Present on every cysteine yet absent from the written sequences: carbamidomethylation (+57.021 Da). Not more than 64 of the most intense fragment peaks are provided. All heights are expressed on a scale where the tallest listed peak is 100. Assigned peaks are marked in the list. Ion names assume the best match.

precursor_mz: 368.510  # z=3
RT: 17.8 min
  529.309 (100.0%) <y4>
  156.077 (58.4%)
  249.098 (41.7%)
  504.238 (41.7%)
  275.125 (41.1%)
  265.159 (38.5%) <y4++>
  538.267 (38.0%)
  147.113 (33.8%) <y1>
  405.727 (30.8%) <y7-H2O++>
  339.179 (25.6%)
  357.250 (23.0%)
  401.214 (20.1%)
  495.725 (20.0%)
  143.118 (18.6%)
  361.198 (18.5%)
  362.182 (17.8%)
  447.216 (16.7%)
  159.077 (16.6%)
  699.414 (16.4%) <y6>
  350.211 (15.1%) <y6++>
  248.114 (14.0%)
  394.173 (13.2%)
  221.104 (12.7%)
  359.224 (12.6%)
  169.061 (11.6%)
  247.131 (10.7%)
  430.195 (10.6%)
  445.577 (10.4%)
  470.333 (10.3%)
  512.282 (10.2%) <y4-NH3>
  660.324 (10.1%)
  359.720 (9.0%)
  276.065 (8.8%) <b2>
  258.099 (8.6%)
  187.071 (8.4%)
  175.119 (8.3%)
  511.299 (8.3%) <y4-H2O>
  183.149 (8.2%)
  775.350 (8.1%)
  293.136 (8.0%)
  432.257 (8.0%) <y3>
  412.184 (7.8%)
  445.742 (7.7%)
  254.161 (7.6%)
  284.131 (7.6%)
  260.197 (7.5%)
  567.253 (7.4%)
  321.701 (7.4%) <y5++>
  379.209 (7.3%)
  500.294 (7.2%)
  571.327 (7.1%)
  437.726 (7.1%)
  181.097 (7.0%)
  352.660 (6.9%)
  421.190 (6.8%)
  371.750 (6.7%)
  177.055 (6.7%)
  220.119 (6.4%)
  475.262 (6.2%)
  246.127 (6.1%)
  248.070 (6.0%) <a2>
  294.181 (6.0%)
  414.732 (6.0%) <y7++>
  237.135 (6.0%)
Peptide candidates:
1. DCEGLPREK, very high, 99%
Modifications: only the fixed ones | Share of listed intensity explained: 29% | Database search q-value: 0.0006 | Order not fixed by the main ion series: D1-C2, R7-E8

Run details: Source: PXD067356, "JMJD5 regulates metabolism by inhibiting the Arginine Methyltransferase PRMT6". The study covers Homo sapiens and Mus musculus. Experimental condition: genotype: JMJD5 catalytically dead mutant. Enzymatic digestion was performed using trypsin. The peptide ions were fragmented by HCD; the mass spectrometer was Orbitrap Fusion Lumos.